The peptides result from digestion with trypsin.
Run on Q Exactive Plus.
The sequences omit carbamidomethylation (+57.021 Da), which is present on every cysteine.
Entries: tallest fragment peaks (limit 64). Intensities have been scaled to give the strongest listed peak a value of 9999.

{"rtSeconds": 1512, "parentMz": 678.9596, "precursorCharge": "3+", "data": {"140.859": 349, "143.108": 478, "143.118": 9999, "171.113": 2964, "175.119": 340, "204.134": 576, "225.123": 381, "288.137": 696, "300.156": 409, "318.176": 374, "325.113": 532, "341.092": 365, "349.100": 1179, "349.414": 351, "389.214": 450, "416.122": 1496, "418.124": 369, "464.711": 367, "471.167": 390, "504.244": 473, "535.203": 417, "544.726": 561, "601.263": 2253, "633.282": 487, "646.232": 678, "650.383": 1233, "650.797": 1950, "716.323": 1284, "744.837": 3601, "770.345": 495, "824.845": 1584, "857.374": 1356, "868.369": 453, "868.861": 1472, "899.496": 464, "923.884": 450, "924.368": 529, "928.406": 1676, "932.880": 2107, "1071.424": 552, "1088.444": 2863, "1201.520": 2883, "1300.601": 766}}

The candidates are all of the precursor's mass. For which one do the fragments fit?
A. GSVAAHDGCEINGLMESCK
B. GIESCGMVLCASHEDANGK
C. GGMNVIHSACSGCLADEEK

B, that is, GIESCGMVLCASHEDANGK.

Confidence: 99%
Peak labels:
  143.12 a2
  171.11 b2
  204.13 y2
  288.14 int. GMV
  300.16 b3
  318.18 y3
  349.10 int. CGM
  389.21 y4
  464.71 y9^2
  504.24 y5
  544.73 y10^2
  601.26 y11^2
  633.28 y6
  650.80 y12^2
  716.32 y13^2
  744.84 y14^2
  770.35 y7
  824.85 y15^2
  857.37 y8
  868.37 y16^2
  923.88 y17-H2O^2
  924.37 y17-NH3^2
  928.41 y9
  932.88 y17^2
  1071.42 y10-NH3
  1088.44 y10
  1201.52 y11
  1300.60 y12